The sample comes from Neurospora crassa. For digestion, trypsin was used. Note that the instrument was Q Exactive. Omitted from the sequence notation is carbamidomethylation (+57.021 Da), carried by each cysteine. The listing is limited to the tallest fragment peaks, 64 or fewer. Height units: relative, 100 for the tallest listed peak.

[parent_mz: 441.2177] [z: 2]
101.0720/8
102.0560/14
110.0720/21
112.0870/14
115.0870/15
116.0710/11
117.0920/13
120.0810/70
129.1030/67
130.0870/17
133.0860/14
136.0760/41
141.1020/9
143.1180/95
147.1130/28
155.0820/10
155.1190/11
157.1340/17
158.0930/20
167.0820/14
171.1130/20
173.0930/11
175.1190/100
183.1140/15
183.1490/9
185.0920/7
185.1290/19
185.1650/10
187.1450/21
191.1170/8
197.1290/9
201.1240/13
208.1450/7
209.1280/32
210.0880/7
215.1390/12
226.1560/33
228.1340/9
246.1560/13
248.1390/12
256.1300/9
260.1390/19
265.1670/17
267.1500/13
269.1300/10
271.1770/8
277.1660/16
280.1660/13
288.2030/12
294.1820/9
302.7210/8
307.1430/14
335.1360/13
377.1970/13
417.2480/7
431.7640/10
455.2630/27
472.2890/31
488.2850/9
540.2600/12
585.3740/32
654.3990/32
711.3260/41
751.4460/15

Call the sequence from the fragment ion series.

Precursor m/z = 441.2177, charge = 2+, neutral mass = 880.421 Da.

y ladder as read from the C-terminus, with water plus a proton (19.018) as the base:
y1 175.1190: +156.1012 = R
y2 246.1560: +71.0370 = A
y3 377.1970: +131.0410 = M
y4 540.2600: +163.0630 = Y
y6 711.3260: +171.0660 = possibly G + N
How far from the last y ion to MH+? 170.10 = possibly A + V, or G + L/I

b ladder (N-terminus first), start = proton (1.007):
b2 171.1130: +170.1057 = possibly A + V, or G + L/I
b3 228.1340: +57.0210 = G

Joining the ladders at b 228.1340 and y 540.2600: 114.04 = N

Partial sequence: <170.1057>GNYMAR.

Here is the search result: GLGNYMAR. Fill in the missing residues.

170.1057: GL, 170.106 by calculation
The peptide's calculated mass is 880.423 Da.

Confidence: very high
Labelled peaks: 112.0870 R-17 immonium, 136.0760 Y immonium, 143.1180 a2, 158.0930 y1-17, 171.1130 b2, 175.1190 y1, 228.1340 b3, 246.1560 y2, 335.1360 internal-GNY, 377.1970 y3, 540.2600 y4, 711.3260 y6